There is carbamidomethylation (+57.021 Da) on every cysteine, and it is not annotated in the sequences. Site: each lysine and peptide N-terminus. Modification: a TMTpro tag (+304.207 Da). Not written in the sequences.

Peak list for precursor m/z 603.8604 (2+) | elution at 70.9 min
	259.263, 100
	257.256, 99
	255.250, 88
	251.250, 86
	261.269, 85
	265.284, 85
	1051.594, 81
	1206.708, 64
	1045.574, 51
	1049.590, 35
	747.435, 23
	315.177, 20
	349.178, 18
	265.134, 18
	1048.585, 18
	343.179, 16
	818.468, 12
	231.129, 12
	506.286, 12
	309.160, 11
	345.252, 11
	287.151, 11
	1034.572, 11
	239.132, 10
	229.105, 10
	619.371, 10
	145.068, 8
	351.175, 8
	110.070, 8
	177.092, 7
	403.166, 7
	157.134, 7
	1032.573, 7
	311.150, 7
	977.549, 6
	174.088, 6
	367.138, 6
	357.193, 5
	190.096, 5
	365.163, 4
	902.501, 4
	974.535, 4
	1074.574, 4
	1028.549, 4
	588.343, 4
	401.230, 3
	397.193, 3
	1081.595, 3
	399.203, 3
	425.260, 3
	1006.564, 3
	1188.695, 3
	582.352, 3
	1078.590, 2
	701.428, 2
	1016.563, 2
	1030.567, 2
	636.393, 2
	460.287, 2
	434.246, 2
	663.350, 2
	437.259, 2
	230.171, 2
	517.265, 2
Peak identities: y4 at 460.287 | b3 at 506.286 | y5 at 588.343 | b4 at 619.371 | y6 at 701.428 | b5 at 747.435 | b6 at 818.468 | precursor at 1206.708
ID: GGSLQALTR
ID confidence: probable, 90%
Modifications: only the fixed ones
Molecular formula: C45[13C]7H92N14[15N]2O16
Calculated mass: 1205.7053 Da
Backbone bonds with an ion: 4 of 8

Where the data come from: Material from Cricetulus griseus was analysed. Recorded for this sample: run type: fraction series; strain: CHO-K1 GS; material: cells; extract: tryptic peptides, high pH reversed-phase fraction; fraction: fraction 3. Protease: trypsin. Measurements were performed with timsTOF Pro as the instrument.